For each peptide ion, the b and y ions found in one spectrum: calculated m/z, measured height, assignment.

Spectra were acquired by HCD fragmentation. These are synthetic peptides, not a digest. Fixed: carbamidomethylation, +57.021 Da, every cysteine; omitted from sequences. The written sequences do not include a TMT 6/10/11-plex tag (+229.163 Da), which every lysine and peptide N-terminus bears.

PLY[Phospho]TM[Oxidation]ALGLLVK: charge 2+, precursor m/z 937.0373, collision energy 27
376.276 100 y1
440.307 17 b2
475.344 38 y2
588.428 28 y3
683.337 16 b3
701.512 8 y4
758.534 40 y5
784.384 7 b4
871.618 12 y6
931.420 7 b5
942.655 10 y7
1089.690 4 y8
1115.541 20 b7
1172.562 5 b8
1190.738 6 y9
1285.646 14 b9
1398.731 17 b10
1497.799 23 b11

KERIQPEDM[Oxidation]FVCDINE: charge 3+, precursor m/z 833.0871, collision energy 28
148.060 15 y1
262.103 100 y2
358.739 1 b2 2+
375.187 10 y3
436.790 2 b3 2+
490.214 2 y4
493.332 2 b4 2+
557.361 26 b5 2+
587.428 2 b1
650.245 13 y5
716.471 1 b2
727.922 78 b8 2+
801.440 44 b9 2+
874.974 51 b10 2+
924.508 65 b11 2+
1004.523 9 b12 2+
1062.037 79 b13 2+
1113.714 3 b5
1118.579 18 b14 2+
1454.837 1 b8

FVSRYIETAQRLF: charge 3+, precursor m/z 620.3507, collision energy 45
166.086 66 y1
279.170 20 y2
360.224 66 b4 2+
377.239 100 b1
435.271 22 y3
476.307 84 b2
498.297 13 b6 2+
562.819 59 b7 2+
563.339 71 b3
613.343 47 b8 2+
634.367 37 y5
648.857 30 y10 2+
712.890 29 b10 2+
735.415 54 y6
864.457 63 y7
977.541 24 y8
1140.605 28 y9

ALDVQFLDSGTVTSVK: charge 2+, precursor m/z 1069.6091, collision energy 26
301.207 18 b1
376.276 71 y1
414.291 19 b2
475.344 20 y2
529.318 96 b3
562.376 24 y3
628.387 50 b4
663.424 33 y4
755.919 3 y12 2+
756.445 39 b5
762.492 17 y5
863.540 4 y6
903.514 35 b6
920.561 17 y7
1007.593 100 y8
1016.598 38 b7
1122.620 44 y9
1131.625 89 b8
1218.657 18 b9
1235.704 24 y10
1275.678 5 b10
1382.773 29 y11
1475.794 15 b12
1510.831 24 y12
1576.842 8 b13
1609.900 52 y13
1663.874 4 b14
1762.943 18 b15
1838.011 5 y15

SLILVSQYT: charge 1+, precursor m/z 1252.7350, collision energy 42
317.202 58 b1
430.286 100 b2
543.370 78 b3
656.454 35 b4
755.523 6 b5
842.555 2 b6

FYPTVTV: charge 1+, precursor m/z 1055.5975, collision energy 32
219.134 4 y2
318.202 2 y3
377.239 100 b1
516.303 9 y5
540.302 91 b2
637.355 3 b3
679.366 5 y6
738.402 16 b4
837.471 7 b5

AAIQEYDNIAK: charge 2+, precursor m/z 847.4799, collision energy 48
301.207 93 b1
372.244 100 b2
376.276 22 y1
447.313 17 y2
485.328 28 b3
560.397 3 y3
613.387 15 b4
674.440 3 y4
742.430 8 b5
789.467 1 y5
905.493 1 b6
1020.520 4 b7
1134.563 2 b8

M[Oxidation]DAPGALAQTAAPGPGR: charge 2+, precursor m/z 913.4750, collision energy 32
377.206 11 b1
483.267 56 y5
492.233 56 b2
554.305 22 y6
563.270 44 b3
625.342 11 y7
925.485 22 y10
1038.569 11 y11
1166.628 11 y13
1263.680 100 y14
1334.718 78 y15
1343.683 11 b12
1449.745 22 y16